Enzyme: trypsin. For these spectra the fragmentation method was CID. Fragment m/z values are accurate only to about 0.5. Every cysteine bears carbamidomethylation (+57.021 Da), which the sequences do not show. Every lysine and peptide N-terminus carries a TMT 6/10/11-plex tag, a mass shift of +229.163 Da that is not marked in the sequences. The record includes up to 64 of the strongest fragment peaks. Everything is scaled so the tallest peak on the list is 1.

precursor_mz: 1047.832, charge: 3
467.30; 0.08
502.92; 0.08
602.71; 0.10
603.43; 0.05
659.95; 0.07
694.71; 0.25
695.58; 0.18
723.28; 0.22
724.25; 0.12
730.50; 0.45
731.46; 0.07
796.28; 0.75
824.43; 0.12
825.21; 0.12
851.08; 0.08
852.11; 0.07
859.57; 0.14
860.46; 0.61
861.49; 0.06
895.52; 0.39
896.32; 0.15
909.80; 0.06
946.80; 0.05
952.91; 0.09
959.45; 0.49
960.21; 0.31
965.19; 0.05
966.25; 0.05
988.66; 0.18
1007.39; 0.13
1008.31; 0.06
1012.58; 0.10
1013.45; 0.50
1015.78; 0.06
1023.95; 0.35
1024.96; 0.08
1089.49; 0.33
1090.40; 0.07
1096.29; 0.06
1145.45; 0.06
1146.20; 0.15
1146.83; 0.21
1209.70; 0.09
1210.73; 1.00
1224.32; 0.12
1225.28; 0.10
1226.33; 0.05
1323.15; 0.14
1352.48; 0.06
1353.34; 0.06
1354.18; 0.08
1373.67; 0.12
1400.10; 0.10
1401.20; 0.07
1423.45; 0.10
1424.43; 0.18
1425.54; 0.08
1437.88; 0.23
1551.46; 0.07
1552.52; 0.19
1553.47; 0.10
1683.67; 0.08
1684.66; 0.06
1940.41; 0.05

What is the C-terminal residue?
That is serine (S).

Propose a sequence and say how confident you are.
NPHVQQAAQNAAMGAAQGAMNQPQTQYS
Estimated confidence: high, 99%

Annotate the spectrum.
467.30 -> b6++, 502.92 -> b7++, 602.71 -> b9++, 694.71 -> b11++, 723.28 -> y6, 724.25 -> y6 M+1, 730.50 -> b12++, 796.28 -> b13++, 824.43 -> b14++, 851.08 -> b15-H2O++, 895.52 -> b16++, 959.45 -> b17++, 1023.95 -> b19++, 1089.49 -> b20++, 1146.20 -> b21++, 1224.32 -> y11 or y24-H2O++, 1352.48 -> y12, 1353.34 -> y12 M+1, 1400.10 -> y27++, 1423.45 -> y13